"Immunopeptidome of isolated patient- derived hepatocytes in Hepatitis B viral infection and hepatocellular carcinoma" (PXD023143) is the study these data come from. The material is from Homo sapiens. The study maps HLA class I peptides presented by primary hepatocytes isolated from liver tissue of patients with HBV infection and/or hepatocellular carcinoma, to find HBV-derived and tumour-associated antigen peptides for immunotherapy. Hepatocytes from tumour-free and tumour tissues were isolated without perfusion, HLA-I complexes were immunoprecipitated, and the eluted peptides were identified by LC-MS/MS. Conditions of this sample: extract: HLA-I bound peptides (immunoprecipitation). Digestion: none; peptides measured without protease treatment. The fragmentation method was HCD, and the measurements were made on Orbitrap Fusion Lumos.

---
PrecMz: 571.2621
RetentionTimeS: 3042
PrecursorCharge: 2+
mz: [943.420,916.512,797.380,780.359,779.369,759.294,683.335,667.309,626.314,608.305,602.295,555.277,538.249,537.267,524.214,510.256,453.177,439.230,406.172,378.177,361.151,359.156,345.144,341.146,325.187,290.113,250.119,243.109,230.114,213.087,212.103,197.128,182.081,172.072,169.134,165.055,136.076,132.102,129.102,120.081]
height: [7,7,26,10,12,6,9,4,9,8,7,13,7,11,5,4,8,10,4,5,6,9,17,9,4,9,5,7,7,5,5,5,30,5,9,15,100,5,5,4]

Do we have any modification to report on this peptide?
Negative.

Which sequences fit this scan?
QTEPVAGNYY (confidence 0.99)

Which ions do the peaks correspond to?
Imm-Y: 136.076
PV-28 internal: 169.134
GN internal: 172.072
y1: 182.081
PV internal: 197.128
b2-18: 212.103
b2-17: 213.087
b2: 230.114
AGN internal: 243.109
PVAG internal: 325.187
b3-18: 341.146
y2: 345.144
b3: 359.156
AGNY internal: 406.172
PVAGN internal: 439.230
b5-18: 537.267
b5-17: 538.249
b5: 555.277
PVAGNY internal: 602.295
b6-18: 608.305
b6: 626.314
b7: 683.335
b8-18: 779.369
b8-17: 780.359
b8: 797.380
b9-17: 943.420

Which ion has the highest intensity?
The peak at m/z 136.076 belongs to Imm-Y, i.e. the immonium ion of tyrosine.

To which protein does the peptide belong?
Lysosomal alpha-mannosidase (MAN2B1, O00754), residues 767 to 776.

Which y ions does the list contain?
y1 and y2.

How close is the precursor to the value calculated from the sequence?
Taking 571.2617 as the calculated m/z, the error equals +0.8 ppm.